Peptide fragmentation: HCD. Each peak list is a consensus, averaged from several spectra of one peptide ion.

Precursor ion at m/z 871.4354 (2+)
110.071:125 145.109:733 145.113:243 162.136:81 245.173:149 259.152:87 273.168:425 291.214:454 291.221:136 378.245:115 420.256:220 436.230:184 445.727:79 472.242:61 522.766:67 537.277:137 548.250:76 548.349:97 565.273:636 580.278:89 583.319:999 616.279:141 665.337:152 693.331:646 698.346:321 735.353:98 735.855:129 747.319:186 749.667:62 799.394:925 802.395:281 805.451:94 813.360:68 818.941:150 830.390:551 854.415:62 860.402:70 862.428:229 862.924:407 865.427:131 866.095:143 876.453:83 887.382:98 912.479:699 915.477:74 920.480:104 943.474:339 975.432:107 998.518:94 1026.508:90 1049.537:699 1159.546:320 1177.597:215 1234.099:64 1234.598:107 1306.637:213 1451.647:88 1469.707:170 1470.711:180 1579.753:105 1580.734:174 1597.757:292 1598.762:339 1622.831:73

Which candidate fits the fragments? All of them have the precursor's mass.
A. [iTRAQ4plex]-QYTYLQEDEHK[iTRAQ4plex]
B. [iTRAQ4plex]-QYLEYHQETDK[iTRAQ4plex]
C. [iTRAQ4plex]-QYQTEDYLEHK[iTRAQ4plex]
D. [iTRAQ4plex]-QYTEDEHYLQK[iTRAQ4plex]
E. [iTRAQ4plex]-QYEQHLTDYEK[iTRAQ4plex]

E

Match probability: 99%
Fragment ions: 110.071 (H immonium), 145.109 (intact tag), 245.173 (a(1)), 273.168 (b(1)), 291.214 (y(1)), 420.256 (y(2)), 436.230 (b(2)), 472.242 (b(6)(2+)), 522.766 (b(7)(2+)), 537.277 (a(3)), 548.250 (b(3)-NH3), 565.273 (b(3)), 580.278 (b(8)(2+)), 583.319 (y(3)), 665.337 (a(4)), 693.331 (b(4)), 698.346 (y(4)), 735.353 (y(10)(2+)), 735.855 (y(10)(2+) iso1), 799.394 (y(5)), 802.395 (a(5)), 813.360 (b(5)-NH3), 830.390 (b(5)), 862.428 (precursor-H2O(2+)), 862.924 (precursor-NH3(2+)), 912.479 (y(6)), 915.477 (a(6)), 943.474 (b(6)), 1026.508 (b(7)-H2O), 1049.537 (y(7)), 1159.546 (b(8)), 1177.597 (y(8)), 1306.637 (y(9)), 1451.647 (b(10)), 1469.707 (y(10)), 1470.711 (y(10) iso1)